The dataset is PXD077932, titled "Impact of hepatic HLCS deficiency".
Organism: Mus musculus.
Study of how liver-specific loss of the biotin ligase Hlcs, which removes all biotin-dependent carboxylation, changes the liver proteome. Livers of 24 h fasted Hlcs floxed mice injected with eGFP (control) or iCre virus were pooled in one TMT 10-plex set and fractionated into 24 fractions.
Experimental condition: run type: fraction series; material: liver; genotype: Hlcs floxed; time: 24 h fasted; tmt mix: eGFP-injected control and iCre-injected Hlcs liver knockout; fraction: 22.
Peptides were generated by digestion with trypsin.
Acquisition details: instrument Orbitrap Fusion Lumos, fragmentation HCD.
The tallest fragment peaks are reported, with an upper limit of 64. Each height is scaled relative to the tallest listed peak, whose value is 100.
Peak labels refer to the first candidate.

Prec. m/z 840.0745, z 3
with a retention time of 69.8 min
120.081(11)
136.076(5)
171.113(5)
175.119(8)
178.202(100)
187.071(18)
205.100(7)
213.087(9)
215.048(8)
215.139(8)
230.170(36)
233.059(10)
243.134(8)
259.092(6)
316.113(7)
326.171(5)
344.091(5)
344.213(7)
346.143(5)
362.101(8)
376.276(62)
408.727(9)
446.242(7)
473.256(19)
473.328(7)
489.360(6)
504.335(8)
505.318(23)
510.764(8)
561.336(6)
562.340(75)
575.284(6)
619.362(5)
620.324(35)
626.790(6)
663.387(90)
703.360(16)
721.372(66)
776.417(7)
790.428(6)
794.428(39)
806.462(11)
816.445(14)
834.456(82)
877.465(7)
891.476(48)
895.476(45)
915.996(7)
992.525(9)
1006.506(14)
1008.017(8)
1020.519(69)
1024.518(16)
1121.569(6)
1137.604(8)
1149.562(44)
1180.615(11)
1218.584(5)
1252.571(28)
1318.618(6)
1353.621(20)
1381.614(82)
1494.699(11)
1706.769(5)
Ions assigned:
imm(F): 120.081
int LG: 171.113
int GE: 187.071
int EC-H2O: 215.048
int TL: 215.139
cleaved tag: 230.170
int EC: 233.059
int EL: 243.134
int EE: 259.092
int GEE: 316.113
int EEC-H2O: 344.091
b1: 344.213
int CEL: 346.143
int EEC: 362.101
y1: 376.276
b2: 473.256
y2: 505.318
y3: 562.340
b3: 620.324
y4: 663.387
b4-H2O: 703.360
b4: 721.372
y5-H2O: 776.417
y5: 794.428
a5: 806.462
b5-H2O: 816.445
b5: 834.456
y6-H2O: 877.465
b6: 891.476
y6: 895.476
a7: 992.525
y7-H2O: 1006.506
b7: 1020.519
y7: 1024.518
a8: 1121.569
y8: 1137.604
b8: 1149.562
b9: 1252.571
a10: 1353.621
b10: 1381.614
b11: 1494.699
b13-H2O: 1706.769
Putative peptide: (+229.16)-NEFTLGEECELETMTGEK(+229.16)
Probability: 99%
Other candidates: nothing close
Modifications: a TMT 6/10/11-plex tag on the N-terminus and a TMT 6/10/11-plex tag on K18; Monoisotopic mass: 2517.2021 Da; Cleavages seen: 17 of 17; Protein's organism: Mus musculus; Observed mass: 2517.202 Da